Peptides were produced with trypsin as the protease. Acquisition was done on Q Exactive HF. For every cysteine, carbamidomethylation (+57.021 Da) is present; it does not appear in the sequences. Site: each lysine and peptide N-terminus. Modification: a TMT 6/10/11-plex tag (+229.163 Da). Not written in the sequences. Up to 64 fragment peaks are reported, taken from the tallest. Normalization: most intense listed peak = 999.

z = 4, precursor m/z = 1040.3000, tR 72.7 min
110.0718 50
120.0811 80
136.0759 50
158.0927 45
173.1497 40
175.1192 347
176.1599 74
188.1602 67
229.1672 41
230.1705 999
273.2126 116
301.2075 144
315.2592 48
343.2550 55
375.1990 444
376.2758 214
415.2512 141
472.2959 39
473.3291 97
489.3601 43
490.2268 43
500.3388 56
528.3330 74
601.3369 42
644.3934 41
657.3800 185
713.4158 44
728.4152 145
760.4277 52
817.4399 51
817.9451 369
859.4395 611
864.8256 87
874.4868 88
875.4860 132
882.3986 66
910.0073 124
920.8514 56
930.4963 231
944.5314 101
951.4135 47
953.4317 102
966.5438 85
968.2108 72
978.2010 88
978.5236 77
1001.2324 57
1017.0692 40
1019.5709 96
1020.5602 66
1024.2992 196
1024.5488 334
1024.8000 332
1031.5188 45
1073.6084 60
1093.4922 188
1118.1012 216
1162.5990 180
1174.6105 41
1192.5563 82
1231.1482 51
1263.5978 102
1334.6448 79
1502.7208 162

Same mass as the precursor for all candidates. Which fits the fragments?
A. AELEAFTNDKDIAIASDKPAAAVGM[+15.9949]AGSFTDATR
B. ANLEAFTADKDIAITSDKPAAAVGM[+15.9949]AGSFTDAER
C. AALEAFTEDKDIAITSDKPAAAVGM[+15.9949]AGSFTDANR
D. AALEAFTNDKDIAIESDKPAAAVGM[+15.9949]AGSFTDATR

The answer is ANLEAFTADKDIAITSDKPAAAVGM[+15.9949]AGSFTDAER, option B.

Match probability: 99%
Assigned peaks: imm. F 120.0811; y(1)-NH3+ 158.0927; y(1)+ 175.1192; whole tag 230.1705; a(1)+ 273.2126; b(1)+ 301.2075; y(3)+ 375.1990; b(2)+ 415.2512; y(4)+ 490.2268; a(3)+ 500.3388; b(3)+ 528.3330; b(4)+ 657.3800; b(5)+ 728.4152; b(10)++ 760.4277; b(11)++ 817.9451; b(18)+++ 864.8256; b(12)++ 874.4868; b(6)+ 875.4860; y(8)+ 882.3986; b(13)++ 910.0073; b(20)+++ 920.8514; b(21)+++ 944.5314; y(9)+ 953.4317; b(14)++ 966.5438; b(22)+++ 968.2108; b(23)+++ 1001.2324; b(15)++ 1017.0692; precursor-CH4SO++++ 1024.2992; precursor-CH4SO++++ isotope 1024.5488; precursor-CH4SO++++ 2nd isotope 1024.8000; y(11)-CH4SO+ 1093.4922; b(17)++ 1118.1012; b(9)+ 1162.5990; y(12)-CH4SO+ 1192.5563; y(13)-CH4SO+ 1263.5978; y(14)-CH4SO+ 1334.6448; y(16)-CH4SO+ 1502.7208